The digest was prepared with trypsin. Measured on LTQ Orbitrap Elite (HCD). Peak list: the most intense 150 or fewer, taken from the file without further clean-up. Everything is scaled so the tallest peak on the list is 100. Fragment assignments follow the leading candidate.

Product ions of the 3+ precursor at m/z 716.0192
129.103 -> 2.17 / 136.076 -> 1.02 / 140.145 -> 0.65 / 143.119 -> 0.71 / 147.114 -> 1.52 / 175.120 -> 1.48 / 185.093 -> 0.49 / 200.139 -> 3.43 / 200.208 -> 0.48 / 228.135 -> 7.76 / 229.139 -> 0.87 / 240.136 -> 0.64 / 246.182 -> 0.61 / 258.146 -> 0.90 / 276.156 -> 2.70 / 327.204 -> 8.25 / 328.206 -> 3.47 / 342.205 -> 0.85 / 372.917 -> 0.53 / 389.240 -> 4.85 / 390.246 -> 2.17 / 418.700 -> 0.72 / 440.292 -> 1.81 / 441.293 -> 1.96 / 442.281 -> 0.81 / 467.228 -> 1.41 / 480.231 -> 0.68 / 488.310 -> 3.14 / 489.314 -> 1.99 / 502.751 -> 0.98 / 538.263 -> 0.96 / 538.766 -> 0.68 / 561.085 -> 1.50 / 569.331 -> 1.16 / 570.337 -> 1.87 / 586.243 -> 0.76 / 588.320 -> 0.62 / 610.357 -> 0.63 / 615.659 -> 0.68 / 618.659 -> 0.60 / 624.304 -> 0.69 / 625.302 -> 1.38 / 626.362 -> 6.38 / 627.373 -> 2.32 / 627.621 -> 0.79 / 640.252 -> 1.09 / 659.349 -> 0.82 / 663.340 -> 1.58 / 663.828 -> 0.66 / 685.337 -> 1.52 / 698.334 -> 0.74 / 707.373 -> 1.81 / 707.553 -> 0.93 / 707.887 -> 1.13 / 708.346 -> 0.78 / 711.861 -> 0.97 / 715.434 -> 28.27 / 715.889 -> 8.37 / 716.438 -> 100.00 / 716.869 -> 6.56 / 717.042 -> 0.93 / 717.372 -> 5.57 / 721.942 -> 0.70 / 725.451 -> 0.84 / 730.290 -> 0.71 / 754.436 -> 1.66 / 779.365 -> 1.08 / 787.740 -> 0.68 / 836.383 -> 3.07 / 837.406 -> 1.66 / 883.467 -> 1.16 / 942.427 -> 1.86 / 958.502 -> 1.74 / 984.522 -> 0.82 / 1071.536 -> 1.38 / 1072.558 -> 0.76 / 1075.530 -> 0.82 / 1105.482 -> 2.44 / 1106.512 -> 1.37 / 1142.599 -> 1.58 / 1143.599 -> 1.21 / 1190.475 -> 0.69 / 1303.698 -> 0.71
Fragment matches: 626.362 is y6+; 836.383 is b8+; 754.436 is y7+; 1142.599 is y11+; 175.120 is y1+; 467.228 is b9++; 1071.536 is y10+; 625.302 is b6+; 1143.599 is y11+ isotope; 883.467 is y8+; 502.751 is b10++; 538.263 is b11++; 1075.530 is b11+; 984.522 is y9+; 442.281 is y4+; 418.700 is b8++; 143.119 is a2+; 538.766 is b11++ isotope; 240.136 is int PAA
Best match: AVTTHDPNPAASTEQPSPLGR - 0.99
Modified residues: none | Monoisotopic mass: 2145.0451 Da | Explained intensity: 10% | Cleavages seen: 11 of 20 | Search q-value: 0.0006 | Observed mass: 2145.036 Da